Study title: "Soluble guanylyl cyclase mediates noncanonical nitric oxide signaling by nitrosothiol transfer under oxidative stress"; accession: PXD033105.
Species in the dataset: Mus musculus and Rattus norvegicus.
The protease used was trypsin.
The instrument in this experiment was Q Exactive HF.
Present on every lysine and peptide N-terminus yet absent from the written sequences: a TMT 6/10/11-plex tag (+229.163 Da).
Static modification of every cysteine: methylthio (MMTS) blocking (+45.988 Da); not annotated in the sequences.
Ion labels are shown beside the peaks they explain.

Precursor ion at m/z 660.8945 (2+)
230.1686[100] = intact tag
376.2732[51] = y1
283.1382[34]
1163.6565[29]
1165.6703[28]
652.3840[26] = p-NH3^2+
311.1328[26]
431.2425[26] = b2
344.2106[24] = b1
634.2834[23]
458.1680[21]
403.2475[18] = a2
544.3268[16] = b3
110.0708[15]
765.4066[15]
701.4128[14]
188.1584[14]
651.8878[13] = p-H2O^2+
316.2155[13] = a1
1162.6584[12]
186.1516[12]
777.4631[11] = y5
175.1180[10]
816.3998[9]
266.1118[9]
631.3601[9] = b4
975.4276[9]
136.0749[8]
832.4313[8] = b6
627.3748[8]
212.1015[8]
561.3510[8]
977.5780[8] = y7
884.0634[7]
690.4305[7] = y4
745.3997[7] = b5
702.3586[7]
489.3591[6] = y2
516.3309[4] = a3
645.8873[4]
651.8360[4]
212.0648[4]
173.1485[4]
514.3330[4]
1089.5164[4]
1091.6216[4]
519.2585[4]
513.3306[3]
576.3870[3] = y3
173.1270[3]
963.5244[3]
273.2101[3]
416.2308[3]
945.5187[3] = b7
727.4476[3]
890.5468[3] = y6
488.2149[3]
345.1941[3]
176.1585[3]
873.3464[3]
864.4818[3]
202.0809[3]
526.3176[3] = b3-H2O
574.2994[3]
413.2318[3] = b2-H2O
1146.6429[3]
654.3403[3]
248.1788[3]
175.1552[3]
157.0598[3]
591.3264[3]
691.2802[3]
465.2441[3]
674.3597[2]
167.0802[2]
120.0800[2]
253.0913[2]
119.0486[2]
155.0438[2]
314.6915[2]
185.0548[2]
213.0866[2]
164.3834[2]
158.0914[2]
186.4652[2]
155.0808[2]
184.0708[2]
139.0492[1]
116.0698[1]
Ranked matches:
* NSLSNSLK - 99%
Modifications: only the fixed ones
Monoisotopic mass: 1319.7815 Da
Share of listed intensity explained: 45%
Bond coverage: 7 of 7
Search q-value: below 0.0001
Protein's organism: Rattus norvegicus
Measured neutral mass: 1319.774 Da
Stretches of unproven order: none